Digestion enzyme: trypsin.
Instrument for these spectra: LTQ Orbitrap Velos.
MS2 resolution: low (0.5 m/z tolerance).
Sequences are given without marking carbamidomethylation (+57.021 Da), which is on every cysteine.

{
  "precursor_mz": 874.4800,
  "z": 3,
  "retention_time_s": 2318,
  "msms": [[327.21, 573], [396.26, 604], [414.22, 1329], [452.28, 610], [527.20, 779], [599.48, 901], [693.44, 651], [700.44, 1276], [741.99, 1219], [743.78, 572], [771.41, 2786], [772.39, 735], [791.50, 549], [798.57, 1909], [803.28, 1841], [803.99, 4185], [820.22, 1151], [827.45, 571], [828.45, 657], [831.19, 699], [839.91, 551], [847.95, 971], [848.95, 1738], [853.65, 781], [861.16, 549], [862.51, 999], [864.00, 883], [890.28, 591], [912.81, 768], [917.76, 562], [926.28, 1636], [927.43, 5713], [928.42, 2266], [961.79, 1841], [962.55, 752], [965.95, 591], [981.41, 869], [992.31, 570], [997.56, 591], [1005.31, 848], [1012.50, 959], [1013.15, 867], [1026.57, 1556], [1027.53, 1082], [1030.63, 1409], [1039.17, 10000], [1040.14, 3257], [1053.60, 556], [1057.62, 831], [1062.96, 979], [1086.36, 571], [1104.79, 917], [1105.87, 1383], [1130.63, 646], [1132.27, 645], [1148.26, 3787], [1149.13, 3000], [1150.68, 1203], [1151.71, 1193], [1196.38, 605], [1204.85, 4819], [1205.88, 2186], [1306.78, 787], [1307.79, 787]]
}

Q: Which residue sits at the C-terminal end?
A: R, arginine.

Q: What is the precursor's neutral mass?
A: Applying (m/z − 1.00728) × 3 yields 2620.418 Da.

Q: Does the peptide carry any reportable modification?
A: No, there is none to report.

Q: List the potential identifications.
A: NVLSMPIVNKKEEIVGVATFYNR - confident

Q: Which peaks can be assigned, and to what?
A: 1039.17 (y18++) | 927.43 (y8) | 1204.85 (y21++) | 1148.26 (y20++) | 771.41 (y6) | 928.42 (y8 iso1) | 798.57 (b14++) | 961.79 (b18++) | 926.28 (b17++) | 1026.57 (y9) | 414.22 (b4) | 700.44 (y5) | 741.99 (b13++) | 1027.53 (y9 iso1) | 847.95 (b15++) | 1012.50 (b19++) | 1104.79 (y19++) | 772.39 (y6 iso1) | 452.28 (y3) | 396.26 (b4-H2O) | 327.21 (b3) | 827.45 (y14++)

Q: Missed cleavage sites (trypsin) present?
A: The peptide has 2, after K10 and K11.